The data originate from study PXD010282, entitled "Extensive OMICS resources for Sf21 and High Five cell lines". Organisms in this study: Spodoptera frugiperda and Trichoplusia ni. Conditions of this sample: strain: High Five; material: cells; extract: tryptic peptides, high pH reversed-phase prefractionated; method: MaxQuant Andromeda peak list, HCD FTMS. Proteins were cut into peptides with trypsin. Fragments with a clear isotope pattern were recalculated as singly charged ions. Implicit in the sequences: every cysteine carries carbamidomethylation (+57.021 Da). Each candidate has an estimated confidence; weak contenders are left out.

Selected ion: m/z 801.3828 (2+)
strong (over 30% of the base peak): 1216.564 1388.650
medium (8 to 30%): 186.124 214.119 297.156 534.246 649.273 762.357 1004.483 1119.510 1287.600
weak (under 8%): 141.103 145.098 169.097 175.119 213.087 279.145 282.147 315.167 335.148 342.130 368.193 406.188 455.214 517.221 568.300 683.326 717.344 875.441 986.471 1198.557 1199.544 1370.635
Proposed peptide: NVTAPDELIDQACR
Probability: 99%
Explained intensity: 98%
Bond coverage: 12 of 13
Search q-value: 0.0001
Protein: Pseudouridylate synthase 7 homolog (LOC113495350, A0A7E5VNC8)
Species: Trichoplusia ni
Precursor neutral mass: 1600.751 Da
Order not fixed by the main ion series: N1-V2
Peak assignments:
| m/z | ion |
|---|---|
| 1216.564 | y10 |
| 1388.650 | y12 |
| 186.124 | a2 |
| 1287.600 | y11 |
| 297.156 | b3-H2O |
| 214.119 | b2 |
| 534.246 | y4 |
| 1004.483 | y8 |
| 649.273 | y5 |
| 762.357 | y6 |
| 1119.510 | y9 |
| 875.441 | y7 |
| 368.193 | b4-H2O |
| 315.167 | b3 |
| 342.130 | PDE internal |
| 455.214 | PDEL internal |
| 169.097 | AP internal |
| 1199.544 | y10-NH3 |
| 213.087 | PD internal |
| 1198.557 | y10-H2O |
| 141.103 | AP-CO internal |
| 406.188 | y3 |
| 986.471 | y8-H2O |
| 175.119 | y1 |
| 335.148 | y2 |
| 683.326 | PDELID internal |
| 517.221 | y4-NH3 |
| 568.300 | PDELI internal |
| 1370.635 | y12-H2O |